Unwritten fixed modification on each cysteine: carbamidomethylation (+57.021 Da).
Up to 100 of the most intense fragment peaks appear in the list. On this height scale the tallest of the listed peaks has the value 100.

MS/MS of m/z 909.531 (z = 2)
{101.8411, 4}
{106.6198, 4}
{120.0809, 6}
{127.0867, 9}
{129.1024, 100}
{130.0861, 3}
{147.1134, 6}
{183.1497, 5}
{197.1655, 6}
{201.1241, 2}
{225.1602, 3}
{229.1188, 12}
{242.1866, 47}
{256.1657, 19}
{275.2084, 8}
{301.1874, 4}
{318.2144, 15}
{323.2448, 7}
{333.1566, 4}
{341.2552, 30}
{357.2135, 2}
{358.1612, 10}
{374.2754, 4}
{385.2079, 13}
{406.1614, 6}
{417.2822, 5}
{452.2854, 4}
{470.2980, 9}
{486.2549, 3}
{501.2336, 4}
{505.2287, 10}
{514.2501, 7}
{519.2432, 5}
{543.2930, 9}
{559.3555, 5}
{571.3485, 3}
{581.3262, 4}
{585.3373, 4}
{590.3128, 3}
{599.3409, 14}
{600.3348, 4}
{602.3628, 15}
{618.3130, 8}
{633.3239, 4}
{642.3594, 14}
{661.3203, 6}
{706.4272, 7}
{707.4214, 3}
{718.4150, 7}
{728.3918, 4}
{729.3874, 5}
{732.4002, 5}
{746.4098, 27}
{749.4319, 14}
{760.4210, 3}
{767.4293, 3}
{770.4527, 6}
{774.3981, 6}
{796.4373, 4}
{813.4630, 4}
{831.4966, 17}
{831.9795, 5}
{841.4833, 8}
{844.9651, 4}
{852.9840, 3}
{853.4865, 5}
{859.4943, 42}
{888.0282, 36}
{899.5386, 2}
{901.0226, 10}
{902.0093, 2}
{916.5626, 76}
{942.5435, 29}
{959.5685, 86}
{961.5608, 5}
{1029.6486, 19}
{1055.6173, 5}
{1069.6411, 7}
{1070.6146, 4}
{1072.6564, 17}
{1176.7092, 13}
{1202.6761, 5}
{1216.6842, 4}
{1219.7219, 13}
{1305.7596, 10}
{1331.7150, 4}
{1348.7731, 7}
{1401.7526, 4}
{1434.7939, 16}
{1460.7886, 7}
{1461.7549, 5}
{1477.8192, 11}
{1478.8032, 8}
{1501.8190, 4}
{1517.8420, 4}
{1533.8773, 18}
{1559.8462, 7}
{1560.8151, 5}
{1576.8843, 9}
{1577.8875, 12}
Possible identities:
#1 LKVEEFLPIFGQVK(carb)K | 90%
Monoisotopic mass: 1817.0451 Da
Cleavages seen: 12 of 14
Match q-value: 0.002
Source protein: Myosin light chain alkali (G8XWV3)
Species: Periplaneta americana
Observed mass: 1817.047 Da
Order not shown by the fragments: P8-I9, G11-Q12
Labelled peaks: 147.1134: y1, 318.2144: y2, 417.2822: y3, 602.3628: y5, 749.4319: y6, 959.5685: y8, 1072.6564: y9, 1219.7219: y10, 1348.7731: y11, 1477.8192: y12, 1576.8843: y13, 852.9840: y14^2+, 242.1866: b2, 341.2552: b3, 470.2980: b4, 599.3409: b5, 746.4098: b6, 859.4943: b7, 1069.6411: b9, 129.1024: y1-H2O, 130.0861: y1-NH3, 301.1874: y2-NH3, 585.3373: y5-NH3, 732.4002: y6-NH3, 942.5435: y8-NH3, 1055.6173: y9-NH3, 1460.7886: y12-NH3, 1559.8462: y13-NH3, 225.1602: b2-NH3, 323.2448: b3-H2O, 452.2854: b4-H2O, 581.3262: b5-H2O, 728.3918: b6-H2O, 729.3874: b6-NH3, 841.4833: b7-H2O, 600.3348: b10-NH3^2+, 571.3485: a5, 718.4150: a6, 831.4966: a7, 901.0226: prec-NH3^2+, 201.1241: internal VE-CO, 229.1188: internal VE, 333.1566: internal FGQ, 357.2135: internal KVE, 358.1612: internal VEE, 406.1614: internal EEF, 486.2549: internal KVEE, 505.2287: internal VEEF, 519.2432: internal EEFL, 543.2930: internal PIFGQ, 642.3594: internal PIFGQV, 120.0809: Imm-F, 853.4865: y14^2+ iso1, 1577.8875: y13 iso1

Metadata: The sample under study is from Periplaneta americana. Proteome of brain tissue from American cockroaches killed by exposure to a commercial pesticide (Laxman Rekha) was profiled to identify proteins expressed under pesticide stress. A single pooled brain lysate from treated insects was analysed. Experimental condition: material: brain tissue; treatment: commercial pesticide (Laxman Rekha). The protease used was trypsin. Mass spectrometer: Q Exactive. Fragmentation method: HCD.